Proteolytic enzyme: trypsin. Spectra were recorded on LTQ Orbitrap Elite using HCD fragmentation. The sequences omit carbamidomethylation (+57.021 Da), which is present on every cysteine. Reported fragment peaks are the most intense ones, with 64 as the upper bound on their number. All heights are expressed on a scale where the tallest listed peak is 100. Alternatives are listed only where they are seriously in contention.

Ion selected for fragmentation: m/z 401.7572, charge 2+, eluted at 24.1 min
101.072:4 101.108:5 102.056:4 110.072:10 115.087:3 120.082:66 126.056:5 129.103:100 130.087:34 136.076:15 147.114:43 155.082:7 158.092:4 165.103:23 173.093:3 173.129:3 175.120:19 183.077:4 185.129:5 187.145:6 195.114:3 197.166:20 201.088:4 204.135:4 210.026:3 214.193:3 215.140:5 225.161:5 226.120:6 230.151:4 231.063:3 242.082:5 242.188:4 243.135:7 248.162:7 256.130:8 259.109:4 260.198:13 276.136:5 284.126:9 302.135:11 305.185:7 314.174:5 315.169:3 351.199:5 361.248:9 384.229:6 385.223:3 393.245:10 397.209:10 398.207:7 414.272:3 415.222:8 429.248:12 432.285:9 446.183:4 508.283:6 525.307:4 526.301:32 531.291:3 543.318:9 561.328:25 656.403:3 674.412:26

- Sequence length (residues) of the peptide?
  7 residues in total.

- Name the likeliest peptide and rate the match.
  #1 KIEATLK (confident)

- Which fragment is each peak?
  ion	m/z
y1-H2O	129.103
y1	147.114
y1-NH3	130.087
y6	674.412
y5	561.328
y2	260.198
internal-EAT	302.135
precursor-NH3 2+	393.245
y4	432.285
internal-EAT-H2O	284.126
y3	361.248
b5	543.318
internal-IEAT	415.222
a1	101.108
internal-IEA	314.174
b2-NH3	225.161
b2	242.188
E immonium	102.056
b5-H2O	525.307
a2	214.193
y4-H2O	414.272
b6	656.403